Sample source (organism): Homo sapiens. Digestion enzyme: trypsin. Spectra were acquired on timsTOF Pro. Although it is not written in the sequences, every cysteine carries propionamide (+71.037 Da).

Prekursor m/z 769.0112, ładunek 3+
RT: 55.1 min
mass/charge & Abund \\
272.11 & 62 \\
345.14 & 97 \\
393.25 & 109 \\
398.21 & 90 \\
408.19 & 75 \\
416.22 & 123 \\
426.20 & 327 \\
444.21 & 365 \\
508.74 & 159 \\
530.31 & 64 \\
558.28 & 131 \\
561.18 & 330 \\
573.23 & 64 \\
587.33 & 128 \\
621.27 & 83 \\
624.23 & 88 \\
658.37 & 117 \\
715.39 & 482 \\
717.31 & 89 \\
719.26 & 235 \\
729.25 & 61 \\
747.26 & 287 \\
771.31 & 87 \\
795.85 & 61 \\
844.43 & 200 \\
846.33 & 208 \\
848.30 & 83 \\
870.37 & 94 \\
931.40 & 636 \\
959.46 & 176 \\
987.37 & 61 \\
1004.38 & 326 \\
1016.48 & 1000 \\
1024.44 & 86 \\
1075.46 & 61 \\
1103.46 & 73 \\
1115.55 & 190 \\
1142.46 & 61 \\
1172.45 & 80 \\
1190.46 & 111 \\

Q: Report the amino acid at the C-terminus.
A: Lysine, i.e. K.

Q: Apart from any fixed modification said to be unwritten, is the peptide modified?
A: Modifications to report: none.

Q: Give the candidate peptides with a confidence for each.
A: VGTGEPCCDWVGDEGAGHFVK
Match confidence: near certain, 99%

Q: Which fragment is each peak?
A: 272.11: PC internal, 345.14: GTGE internal, 393.25: y(3), 416.22: a(5), 426.20: b(5)-18, 444.21: b(5), 508.74: y(10)^2, 530.31: y(4), 558.28: y(11)^2, 561.18: PCCD internal, 587.33: y(5), 658.37: y(6), 715.39: y(7), 747.26: PCCDW internal, 795.85: y(14)^2, 844.43: y(8), 846.33: PCCDWV internal, 931.40: y(16)^2, 959.46: y(9), 1004.38: b(9), 1016.48: y(10), 1024.44: y(18)^2, 1103.46: y(20)^2, 1115.55: y(11), 1172.45: b(10)-18, 1190.46: b(10)

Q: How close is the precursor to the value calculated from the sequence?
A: The computed m/z is 769.0053; the error is therefore +7.7 ppm.